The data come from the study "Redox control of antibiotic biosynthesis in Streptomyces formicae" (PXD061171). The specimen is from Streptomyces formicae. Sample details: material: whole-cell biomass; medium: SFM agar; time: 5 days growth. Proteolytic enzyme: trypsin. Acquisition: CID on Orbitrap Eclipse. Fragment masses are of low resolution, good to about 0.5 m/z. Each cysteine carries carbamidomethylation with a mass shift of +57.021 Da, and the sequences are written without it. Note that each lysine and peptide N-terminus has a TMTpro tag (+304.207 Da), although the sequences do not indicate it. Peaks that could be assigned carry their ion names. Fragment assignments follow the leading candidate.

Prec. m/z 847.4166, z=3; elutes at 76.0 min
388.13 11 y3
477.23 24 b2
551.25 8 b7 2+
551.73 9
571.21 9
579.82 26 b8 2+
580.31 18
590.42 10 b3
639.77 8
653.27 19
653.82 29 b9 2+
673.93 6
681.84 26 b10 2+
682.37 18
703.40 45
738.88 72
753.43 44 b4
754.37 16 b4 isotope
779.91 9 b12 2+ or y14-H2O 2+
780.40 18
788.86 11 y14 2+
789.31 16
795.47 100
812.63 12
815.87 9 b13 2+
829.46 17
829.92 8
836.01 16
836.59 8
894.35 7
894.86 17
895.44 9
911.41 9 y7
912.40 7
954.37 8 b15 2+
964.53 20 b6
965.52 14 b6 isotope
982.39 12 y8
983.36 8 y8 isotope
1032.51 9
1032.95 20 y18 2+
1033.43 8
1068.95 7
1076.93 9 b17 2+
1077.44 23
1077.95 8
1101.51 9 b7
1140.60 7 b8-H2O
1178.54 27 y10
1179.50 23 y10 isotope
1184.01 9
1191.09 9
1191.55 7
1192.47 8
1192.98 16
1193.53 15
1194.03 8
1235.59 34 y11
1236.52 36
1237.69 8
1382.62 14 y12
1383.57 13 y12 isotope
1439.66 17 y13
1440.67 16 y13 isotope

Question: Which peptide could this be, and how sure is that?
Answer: GDLYPNHGFGPVANYMDVNR
Conf.: 99%

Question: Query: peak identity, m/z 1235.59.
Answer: At m/z 1235.59 the ion is y11, which denotes the last 11 residues (GPVANYMDVNR), charge 1+.

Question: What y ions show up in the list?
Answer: y3, y7, y8, y10, y11, y12, y13, y14 and y18.

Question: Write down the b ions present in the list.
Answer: b2, b3, b4, b6, b7, b8, b9, b10, b13, b15 and b17.

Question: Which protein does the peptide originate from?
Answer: Glycosyl hydrolase family 109 protein (J4032_21015, A0ABY3WPV0), residues 271 to 290; the same sequence is also encoded elsewhere (other genes: 1).